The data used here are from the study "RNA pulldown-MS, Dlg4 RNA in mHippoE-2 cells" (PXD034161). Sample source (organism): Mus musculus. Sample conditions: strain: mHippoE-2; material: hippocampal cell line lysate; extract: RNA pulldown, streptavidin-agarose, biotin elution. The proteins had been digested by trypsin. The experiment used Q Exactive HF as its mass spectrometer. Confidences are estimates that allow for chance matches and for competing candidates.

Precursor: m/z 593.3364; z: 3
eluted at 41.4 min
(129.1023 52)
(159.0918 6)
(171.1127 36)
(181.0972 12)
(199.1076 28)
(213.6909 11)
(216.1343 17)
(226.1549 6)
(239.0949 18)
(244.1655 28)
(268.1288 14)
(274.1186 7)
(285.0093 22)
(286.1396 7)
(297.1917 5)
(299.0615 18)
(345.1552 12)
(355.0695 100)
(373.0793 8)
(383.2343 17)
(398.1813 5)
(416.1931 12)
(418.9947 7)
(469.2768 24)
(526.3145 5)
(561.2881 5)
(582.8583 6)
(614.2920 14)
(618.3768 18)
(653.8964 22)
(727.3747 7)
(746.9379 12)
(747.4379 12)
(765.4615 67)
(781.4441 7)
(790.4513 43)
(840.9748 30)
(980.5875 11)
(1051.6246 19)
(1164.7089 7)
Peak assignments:
mz,ion
244.1655,y2
469.2768,y4
765.4615,y7
383.2343,y7^2+
980.5875,y9
1051.6246,y10
526.3145,y10^2+
1164.7089,y11
582.8583,y11^2+
618.3768,y12^2+
653.8964,y13^2+
746.9379,y14^2+
790.4513,y15^2+
840.9748,y16^2+
199.1076,b2
286.1396,b3
614.2920,b6
727.3747,b7
129.1023,y1-H2O
226.1549,y2-H2O
781.4441,y15-H2O^2+
181.0972,b2-H2O
268.1288,b3-H2O
171.1127,a2
216.1343,internal SK
274.1186,internal SW
297.1917,internal KPA
345.1552,internal SWA
416.1931,internal SWAA
159.0918,immonium W
747.4379,y14^2+ isotope
Potential peptides:
#1 PTSWAAIASKPAKPQPK	90%
Error: -0.7 ppm; Matched intensity: 74%; Measured neutral mass: 1776.987 Da